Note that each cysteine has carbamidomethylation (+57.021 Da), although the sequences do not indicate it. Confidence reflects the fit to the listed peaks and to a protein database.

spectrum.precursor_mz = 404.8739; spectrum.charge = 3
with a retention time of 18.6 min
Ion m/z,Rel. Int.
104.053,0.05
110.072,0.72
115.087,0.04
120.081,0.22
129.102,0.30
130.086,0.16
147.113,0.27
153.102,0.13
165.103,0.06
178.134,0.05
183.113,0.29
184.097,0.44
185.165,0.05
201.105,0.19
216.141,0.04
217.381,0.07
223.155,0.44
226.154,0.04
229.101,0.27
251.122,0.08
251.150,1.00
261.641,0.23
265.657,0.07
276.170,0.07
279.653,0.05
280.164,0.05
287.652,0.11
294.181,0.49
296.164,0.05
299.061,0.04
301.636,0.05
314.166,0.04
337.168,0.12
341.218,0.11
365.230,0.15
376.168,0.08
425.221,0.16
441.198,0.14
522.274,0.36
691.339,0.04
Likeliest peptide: HLPK(+100.02)DPMFK (0.99)
Modified residues: succinylation on K4
Molecular formula: C56H85N13O15S
Mass error: -0.8 ppm
Explained intensity: 73%
Measured neutral mass: 1211.600 Da
Ions assigned: y1 (147.113) | y2 (294.181) | y3 (425.221) | y4 (522.274) | y4^2 (261.641) | b2 (251.150) | b5 (691.339) | y1-18 (129.102) | y1-17 (130.086) | y2-18 (276.170) | b4-18^2 (279.653) | b5-18^2 (337.168) | a2 (223.155) | int(PM-28) (201.105) | int(PM) (229.101) | int(PMF) (376.168) | int(PK(+100.02)D) (441.198) | imm(M) (104.053) | imm(H) (110.072) | imm(F) (120.081)

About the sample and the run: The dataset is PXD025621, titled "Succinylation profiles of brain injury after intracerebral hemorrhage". The sample under study is from Mus musculus. Brain tissue lysed in urea buffer with nicotinamide and trichostatin A, trypsin-digested, succinyllysine peptides enriched with antibody beads, C18 ZipTip desalting; EASY-nLC 1200 reverse-phase gradient, Q Exactive HF(-X) data-dependent HCD, label-free quantification. Recorded for this sample: strain: C57BL/6; material: brain tissue; treatment: sham (saline injection); time: 3 days after surgery; extract: succinyllysine-enriched peptides. The peptides come from proteins digested with trypsin. Fragmentation was carried out by HCD, with Q Exactive HF as the instrument.